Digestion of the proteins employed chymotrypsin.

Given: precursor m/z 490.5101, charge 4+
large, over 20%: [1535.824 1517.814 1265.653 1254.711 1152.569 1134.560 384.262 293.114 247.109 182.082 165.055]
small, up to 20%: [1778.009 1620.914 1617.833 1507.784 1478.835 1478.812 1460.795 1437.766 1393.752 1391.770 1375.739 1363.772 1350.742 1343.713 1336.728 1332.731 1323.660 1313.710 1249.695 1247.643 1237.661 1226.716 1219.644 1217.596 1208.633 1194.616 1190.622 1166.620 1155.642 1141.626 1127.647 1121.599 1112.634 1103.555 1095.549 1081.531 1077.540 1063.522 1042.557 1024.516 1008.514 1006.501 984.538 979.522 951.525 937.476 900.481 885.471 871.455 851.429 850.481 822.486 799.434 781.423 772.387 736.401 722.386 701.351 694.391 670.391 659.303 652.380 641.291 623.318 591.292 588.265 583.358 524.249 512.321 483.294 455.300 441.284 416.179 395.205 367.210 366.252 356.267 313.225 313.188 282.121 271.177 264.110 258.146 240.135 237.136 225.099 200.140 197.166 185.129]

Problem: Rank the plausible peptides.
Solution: AAKIAGASEKDIVHSGLEY, probability 99%

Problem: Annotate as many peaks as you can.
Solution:
182.082 y1
240.135 SGL-H2O internal
258.146 SGL internal
264.110 HSG-H2O internal
271.177 b3
282.121 HSG internal
293.114 y2-H2O
313.188 IAGA internal
313.225 AKI internal
356.267 a4
366.252 b4-H2O
384.262 b4
395.205 HSGL internal
455.300 b5
512.321 b6
583.358 b7
652.380 b8-H2O
670.391 b8
781.423 b9-H2O
799.434 b9
1042.557 b11
1127.647 a12
1155.642 b12
1226.716 a13
1254.711 b13
1363.772 a14
1391.770 b14
1460.795 b15-H2O
1478.812 b15
1517.814 b16-H2O
1535.824 b16

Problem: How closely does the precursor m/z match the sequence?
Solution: The theoretical m/z is 490.5100, which gives an error of +0.2 ppm.

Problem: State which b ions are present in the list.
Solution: b3, b4, b5, b6, b7, b8, b9, b11, b12, b13, b14, b15 and b16.

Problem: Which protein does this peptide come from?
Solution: Glutamate dehydrogenase (gdh-1, Q23621), residues 472 to 490.

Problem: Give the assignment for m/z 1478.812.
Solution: For m/z 1478.812, the assignment is b15: the first 15 residues (AAKIAGASEKDIVHS), charge 1+.